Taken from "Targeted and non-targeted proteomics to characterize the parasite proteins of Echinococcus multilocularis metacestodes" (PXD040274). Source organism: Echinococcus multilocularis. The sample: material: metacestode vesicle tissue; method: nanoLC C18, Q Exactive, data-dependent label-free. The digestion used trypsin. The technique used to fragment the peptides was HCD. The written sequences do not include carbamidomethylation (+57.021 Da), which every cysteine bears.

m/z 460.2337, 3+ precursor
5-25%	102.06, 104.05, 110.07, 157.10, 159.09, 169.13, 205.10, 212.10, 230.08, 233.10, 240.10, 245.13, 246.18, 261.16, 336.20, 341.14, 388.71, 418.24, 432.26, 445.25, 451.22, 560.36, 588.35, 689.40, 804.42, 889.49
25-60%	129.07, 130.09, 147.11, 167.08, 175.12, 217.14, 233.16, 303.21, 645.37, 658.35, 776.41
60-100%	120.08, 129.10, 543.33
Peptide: EQTMLMNLDKR [confident, 99%]
Modifications: none
Precursor mass error: +3.5 ppm
Cleavages seen: 6 of 10
Organism: Echinococcus multilocularis
Order taken from the database: E1-M4, N7-L8
Peak labels: 102.06: a1; 104.05: immonium M; 175.12: y1; 240.10: b2-H2O; 303.21: y2; 341.14: b3-H2O; 388.71: y6++; 418.24: y3; 445.25: y7++; 645.37: y5; 776.41: y6; 889.49: y7